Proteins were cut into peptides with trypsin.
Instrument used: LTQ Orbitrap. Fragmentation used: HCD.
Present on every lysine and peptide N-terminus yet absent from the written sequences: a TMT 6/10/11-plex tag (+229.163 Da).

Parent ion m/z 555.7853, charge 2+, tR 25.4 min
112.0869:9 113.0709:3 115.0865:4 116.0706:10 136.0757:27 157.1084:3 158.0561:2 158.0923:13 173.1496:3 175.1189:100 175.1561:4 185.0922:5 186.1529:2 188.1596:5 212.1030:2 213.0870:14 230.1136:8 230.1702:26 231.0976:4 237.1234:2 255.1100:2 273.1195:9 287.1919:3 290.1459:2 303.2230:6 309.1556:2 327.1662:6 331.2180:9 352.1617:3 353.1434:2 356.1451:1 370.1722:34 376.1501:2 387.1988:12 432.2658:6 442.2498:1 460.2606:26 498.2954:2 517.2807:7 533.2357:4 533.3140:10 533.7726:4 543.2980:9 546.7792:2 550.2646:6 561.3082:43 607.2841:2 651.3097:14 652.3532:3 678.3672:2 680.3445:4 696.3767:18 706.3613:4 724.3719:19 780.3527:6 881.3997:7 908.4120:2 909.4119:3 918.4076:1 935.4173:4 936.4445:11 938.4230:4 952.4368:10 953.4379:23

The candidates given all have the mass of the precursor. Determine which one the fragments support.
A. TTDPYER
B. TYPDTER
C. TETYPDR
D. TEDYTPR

Candidate C. Series b and y, matched ions: 5 for A, 5 for B, 11 for C and 6 for D.

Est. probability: 0.99
Peak annotations: 112.0869 is imm. R-NH3, 136.0757 is imm. Y, 157.1084 is y1-H2O+, 158.0923 is y1-NH3+, 175.1189 is y1+, 185.0922 is int PD-CO, 213.0870 is int PD, 230.1702 is whole tag, 231.0976 is int ET, 273.1195 is y2-NH3+, 290.1459 is y2+, 303.2230 is a1+, 331.2180 is b1+, 370.1722 is y3-NH3+, 376.1501 is int YPD, 387.1988 is y3+, 432.2658 is a2+, 442.2498 is b2-H2O+, 460.2606 is b2+, 533.2357 is y4-NH3+, 533.3140 is a3+, 543.2980 is b3-H2O+, 546.7792 is precursor-H2O++, 550.2646 is y4+, 561.3082 is b3+, 651.3097 is y5+, 696.3767 is a4+, 706.3613 is b4-H2O+, 724.3719 is b4+, 780.3527 is y6+, 936.4445 is b6+